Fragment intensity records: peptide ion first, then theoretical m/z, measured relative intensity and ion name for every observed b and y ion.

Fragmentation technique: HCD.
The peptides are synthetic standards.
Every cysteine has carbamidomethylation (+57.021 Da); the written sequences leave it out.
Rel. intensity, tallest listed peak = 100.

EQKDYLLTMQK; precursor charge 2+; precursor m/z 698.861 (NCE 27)
m=1139.613 i=64.7 = y9;
m=1122.550 i=11.8 = b9;
m=1011.518 i=100.0 = y8;
m=991.509 i=5.9 = b8;
m=896.491 i=58.8 = y7;
m=890.462 i=5.9 = b7;
m=777.378 i=5.9 = b6;
m=733.428 i=52.9 = y6;
m=664.294 i=5.9 = b5;
m=634.339 i=29.4 = y10(2+);
m=620.344 i=70.6 = y5;
m=570.310 i=88.2 = y9(2+);
m=507.260 i=94.1 = y4;
m=501.230 i=11.8 = b4;
m=406.212 i=47.1 = y3;
m=275.171 i=41.2 = y2;
m=258.108 i=35.3 = b2;
m=147.113 i=35.3 = y1

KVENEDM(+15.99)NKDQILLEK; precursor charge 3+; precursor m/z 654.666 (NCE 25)
m=1100.631 i=3.9 = y9;
m=986.588 i=3.9 = y8;
m=976.404 i=7.8 = b8;
m=917.449 i=100.0 = y15(2+);
m=908.443 i=23.5 = b15(2+);
m=867.914 i=98.1 = y14(2+);
m=862.361 i=5.9 = b7;
m=858.493 i=39.2 = y7;
m=843.922 i=21.6 = b14(2+);
m=803.393 i=25.5 = y13(2+);
m=787.380 i=29.4 = b13(2+);
m=746.372 i=7.8 = y12(2+);
m=743.466 i=19.6 = y6;
m=730.838 i=27.5 = b12(2+);
m=715.326 i=37.3 = b6;
m=681.850 i=27.5 = y11(2+);
m=674.296 i=17.7 = b11(2+);
m=624.337 i=70.6 = y10(2+);
m=615.408 i=11.8 = y5;
m=610.267 i=27.5 = b10(2+);
m=600.299 i=11.8 = b5;
m=552.753 i=3.9 = b9(2+);
m=550.819 i=9.8 = y9(2+);
m=502.324 i=27.5 = y4;
m=493.798 i=9.8 = y8(2+);
m=471.256 i=3.9 = b4;
m=429.750 i=2.0 = y7(2+);
m=389.239 i=37.3 = y3;
m=357.213 i=19.6 = b3;
m=276.155 i=51.0 = y2;
m=228.171 i=21.6 = b2;
m=147.113 i=54.9 = y1

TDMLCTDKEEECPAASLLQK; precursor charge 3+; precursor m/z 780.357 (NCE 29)
m=1512.565 i=7.0 = b12;
m=1352.534 i=17.0 = b11;
m=1245.614 i=3.0 = y11;
m=1223.492 i=9.0 = b10;
m=1116.572 i=8.0 = y10;
m=1094.449 i=6.0 = b9;
m=1061.995 i=8.0 = y18(2+);
m=996.474 i=17.0 = y17(2+);
m=987.529 i=18.0 = y9;
m=939.932 i=39.0 = y16(2+);
m=859.917 i=12.0 = y15(2+);
m=827.499 i=100.0 = y8;
m=809.393 i=13.0 = y14(2+);
m=751.880 i=7.0 = y13(2+);
m=730.446 i=16.0 = y7;
m=676.771 i=4.0 = b11(2+);
m=659.409 i=22.0 = y6;
m=621.237 i=5.0 = b5;
m=612.250 i=4.0 = b10(2+);
m=588.372 i=15.0 = y5;
m=501.340 i=5.0 = y4;
m=494.268 i=13.0 = y9(2+);
m=461.206 i=8.0 = b4;
m=414.253 i=47.0 = y8(2+);
m=388.255 i=10.0 = y3;
m=348.122 i=40.0 = b3;
m=275.171 i=7.0 = y2;
m=217.082 i=31.0 = b2;
m=147.113 i=10.0 = y1

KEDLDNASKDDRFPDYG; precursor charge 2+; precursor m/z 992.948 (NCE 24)
m=1384.613 i=12.9 = y12;
m=1270.570 i=3.2 = y11;
m=1231.544 i=9.7 = b11;
m=1199.533 i=6.5 = y10;
m=1116.517 i=19.4 = b10;
m=1001.490 i=6.5 = b9;
m=955.432 i=19.4 = b16(2+);
m=928.900 i=19.4 = y16(2+);
m=873.900 i=100.0 = b15(2+);
m=873.395 i=3.2 = b8;
m=869.379 i=25.8 = y7;
m=864.379 i=19.4 = y15(2+);
m=806.866 i=9.7 = y14(2+);
m=754.352 i=16.1 = y6;
m=601.283 i=22.6 = b5;
m=598.251 i=3.2 = y5;
m=486.256 i=3.2 = b4;
m=451.182 i=9.7 = y4;
m=373.172 i=12.9 = b3

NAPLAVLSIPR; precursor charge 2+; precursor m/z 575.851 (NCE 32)
m=965.614 i=74.0 = y9;
m=868.561 i=32.0 = y8;
m=755.477 i=100.0 = y7;
m=684.440 i=49.0 = y6;
m=585.372 i=64.0 = y5;
m=566.330 i=2.0 = b6;
m=518.829 i=2.0 = y10(2+);
m=483.311 i=61.0 = y9(2+);
m=472.288 i=36.0 = y4;
m=467.261 i=4.0 = b5;
m=396.224 i=3.0 = b4;
m=385.256 i=8.0 = y3;
m=283.140 i=13.0 = b3;
m=272.172 i=14.0 = y2;
m=186.087 i=14.0 = b2;
m=175.119 i=2.0 = y1

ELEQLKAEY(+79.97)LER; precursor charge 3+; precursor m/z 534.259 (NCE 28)
m=1101.534 i=4.0 = y8;
m=988.450 i=8.0 = y7;
m=860.355 i=59.0 = y6;
m=789.318 i=20.0 = y5;
m=736.363 i=9.0 = y11(2+);
m=679.821 i=53.0 = y10(2+);
m=660.275 i=33.0 = y4;
m=615.300 i=18.0 = y9(2+);
m=613.319 i=1.0 = b5;
m=551.271 i=83.0 = y8(2+);
m=494.729 i=100.0 = y7(2+);
m=430.681 i=16.0 = y6(2+);
m=417.246 i=17.0 = y3;
m=395.163 i=2.0 = y5(2+);
m=330.641 i=2.0 = y4(2+);
m=304.162 i=13.0 = y2;
m=243.134 i=10.0 = b2;
m=209.126 i=2.0 = y3(2+);
m=175.119 i=12.0 = y1

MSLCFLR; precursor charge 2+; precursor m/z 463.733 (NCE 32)
m=795.418 i=100.0 = y6;
m=708.386 i=60.0 = y5;
m=595.302 i=71.0 = y4;
m=435.271 i=24.0 = y3;
m=354.697 i=4.0 = y5(2+);
m=332.164 i=2.0 = b3;
m=298.155 i=4.0 = y4(2+);
m=288.203 i=5.0 = y2;
m=219.080 i=19.0 = b2;
m=175.119 i=14.0 = y1

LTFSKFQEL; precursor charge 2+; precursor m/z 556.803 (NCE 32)
m=999.515 i=34.0 = y8;
m=981.504 i=13.0 = b8;
m=898.467 i=100.0 = y7;
m=751.398 i=61.0 = y6;
m=664.366 i=38.0 = y5;
m=536.271 i=9.0 = y4;
m=449.737 i=8.0 = y7(2+);
m=389.203 i=12.0 = y3;
m=215.139 i=77.0 = b2;
m=132.102 i=62.0 = y1

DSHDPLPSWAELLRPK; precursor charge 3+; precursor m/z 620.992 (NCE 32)
m=1235.533 i=6.5 = b11;
m=1196.679 i=13.0 = y10;
m=1106.490 i=3.9 = b10;
m=1099.626 i=16.9 = y9;
m=1035.453 i=5.2 = b9;
m=1012.594 i=18.2 = y8;
m=849.374 i=36.4 = b8;
m=829.954 i=2.6 = y14(2+);
m=826.515 i=93.5 = y7;
m=762.342 i=5.2 = b7;
m=761.425 i=5.2 = y13(2+);
m=755.477 i=100.0 = y6;
m=703.911 i=13.0 = y12(2+);
m=665.289 i=90.9 = b6;
m=655.385 i=2.6 = y11(2+);
m=626.435 i=62.4 = y5;
m=618.270 i=2.6 = b11(2+);
m=598.843 i=44.2 = y10(2+);
m=553.749 i=7.8 = b10(2+);
m=552.205 i=26.0 = b5;
m=550.317 i=1.3 = y9(2+);
m=518.230 i=10.4 = b9(2+);
m=513.351 i=55.9 = y4;
m=506.801 i=10.4 = y8(2+);
m=455.152 i=70.1 = b4;
m=413.761 i=15.6 = y7(2+);
m=400.267 i=23.4 = y3;
m=381.674 i=13.0 = b7(2+);
m=378.242 i=5.2 = y6(2+);
m=340.125 i=11.7 = b3;
m=333.148 i=1.3 = b6(2+);
m=313.721 i=6.5 = y5(2+);
m=244.166 i=19.5 = y2;
m=147.113 i=7.8 = y1

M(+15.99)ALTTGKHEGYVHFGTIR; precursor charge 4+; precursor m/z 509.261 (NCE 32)
m=1702.866 i=3.0 = y15;
m=1178.595 i=4.0 = y10;
m=1049.553 i=9.0 = y9;
m=851.937 i=15.0 = y15(2+);
m=829.468 i=5.0 = y7;
m=801.413 i=16.0 = y14(2+);
m=750.889 i=17.0 = y13(2+);
m=730.399 i=28.0 = y6;
m=658.331 i=54.0 = y11(2+);
m=652.819 i=11.0 = b12(2+);
m=629.667 i=29.0 = y17(3+);
m=605.988 i=58.0 = y16(3+);
m=593.341 i=100.0 = y5;
m=589.801 i=31.0 = y10(2+);
m=568.294 i=90.0 = y15(3+);
m=534.611 i=34.0 = y14(3+);
m=525.280 i=25.0 = y9(2+);
m=500.928 i=13.0 = y13(3+);
m=496.769 i=4.0 = y8(2+);
m=481.921 i=3.0 = y12(3+);
m=446.272 i=70.0 = y4;
m=439.223 i=45.0 = y11(3+);
m=415.238 i=8.0 = y7(2+);
m=389.251 i=6.0 = y3;
m=365.703 i=38.0 = y6(2+);
m=332.164 i=16.0 = b3;
m=297.174 i=7.0 = y5(2+);
m=288.203 i=5.0 = y2;
m=219.080 i=27.0 = b2;
m=175.119 i=21.0 = y1